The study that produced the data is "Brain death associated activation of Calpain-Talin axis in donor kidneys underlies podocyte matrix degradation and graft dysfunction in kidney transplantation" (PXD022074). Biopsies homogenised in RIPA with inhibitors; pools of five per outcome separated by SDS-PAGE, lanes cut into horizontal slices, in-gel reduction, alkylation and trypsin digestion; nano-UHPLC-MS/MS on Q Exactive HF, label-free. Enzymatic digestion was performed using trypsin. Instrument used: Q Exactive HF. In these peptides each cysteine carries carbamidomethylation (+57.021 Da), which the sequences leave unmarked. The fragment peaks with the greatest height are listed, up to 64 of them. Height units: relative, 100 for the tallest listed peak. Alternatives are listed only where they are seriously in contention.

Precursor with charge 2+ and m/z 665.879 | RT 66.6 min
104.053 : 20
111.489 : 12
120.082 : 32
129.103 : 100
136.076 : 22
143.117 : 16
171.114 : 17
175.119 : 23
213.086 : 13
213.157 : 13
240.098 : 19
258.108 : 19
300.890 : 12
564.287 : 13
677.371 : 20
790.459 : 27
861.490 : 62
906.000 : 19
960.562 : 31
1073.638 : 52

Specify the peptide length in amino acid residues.
Residue count: 12.

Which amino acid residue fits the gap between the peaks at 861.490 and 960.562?
Measured gap 99.072 versus residue mass 99.068: a match to valine (V).

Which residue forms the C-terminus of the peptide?
Arginine, i.e. R.

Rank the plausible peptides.
QEIVALLNAFGR, probability 99%

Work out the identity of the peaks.
175.119 y(1)+, 564.287 y(5)+, 677.371 y(6)+, 790.459 y(7)+, 861.490 y(8)+, 960.562 y(9)+, 1073.638 y(10)+, 258.108 b(2)+, 240.098 b(2)-H2O+, 143.117 int. VA-CO, 171.114 int. VA, 120.082 immonium F

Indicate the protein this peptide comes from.
ERO1-like protein beta (ERO1B, Q86YB8), residues 437 to 448.

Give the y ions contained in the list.
y1, y5, y6, y7, y8, y9 and y10.

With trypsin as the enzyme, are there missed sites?
It has none.